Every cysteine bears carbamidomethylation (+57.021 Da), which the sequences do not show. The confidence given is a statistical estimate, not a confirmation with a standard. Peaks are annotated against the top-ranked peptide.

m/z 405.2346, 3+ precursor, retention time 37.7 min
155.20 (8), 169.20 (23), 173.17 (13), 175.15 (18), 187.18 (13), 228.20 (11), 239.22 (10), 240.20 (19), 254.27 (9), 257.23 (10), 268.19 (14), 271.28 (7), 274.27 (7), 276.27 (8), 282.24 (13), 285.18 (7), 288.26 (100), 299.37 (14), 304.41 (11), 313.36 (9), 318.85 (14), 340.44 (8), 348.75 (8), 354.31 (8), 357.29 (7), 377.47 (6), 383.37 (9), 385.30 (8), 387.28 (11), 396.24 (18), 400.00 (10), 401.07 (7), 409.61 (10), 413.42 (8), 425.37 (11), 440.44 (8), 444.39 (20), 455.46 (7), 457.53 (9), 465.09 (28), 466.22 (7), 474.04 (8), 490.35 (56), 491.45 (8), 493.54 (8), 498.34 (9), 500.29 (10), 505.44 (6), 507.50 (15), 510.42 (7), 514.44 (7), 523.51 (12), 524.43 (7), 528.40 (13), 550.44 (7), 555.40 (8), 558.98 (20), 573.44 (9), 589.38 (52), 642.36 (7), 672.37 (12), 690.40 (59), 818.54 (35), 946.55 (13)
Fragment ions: y1 +R = 175.15, y2 +L = 288.26, y4 +SD = 490.35, y5 +V = 589.38, y6 +T = 690.40, y7 +K = 818.54, y8 +Q = 946.55, y8²⁺ = 474.04, y9²⁺ +V = 523.51, y10²⁺ +A = 558.98, b2 +PA = 169.20, b3 +V = 268.19, b4 +Q = 396.24, b6²⁺ +KT = 313.36, y2-NH3 = 271.28, y3-H2O = 385.30, y6-H2O = 672.37, y9-H2O²⁺ = 514.44, b6-H2O²⁺ = 304.41, a3 = 240.20, y4+i = 491.45
Call: PAVQKTVSDLR, 99%
Cleavages seen: 9 of 10 | Taxon: Pogona vitticeps | Measured neutral mass: 1212.682 Da | Residues the ladder does not order: S8-D9

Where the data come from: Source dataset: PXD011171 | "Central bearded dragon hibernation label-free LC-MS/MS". Species: Pogona vitticeps. The digest was prepared with trypsin. Spectra were acquired on Orbitrap Fusion Lumos. Expect fragment mass errors of up to 0.5 m/z.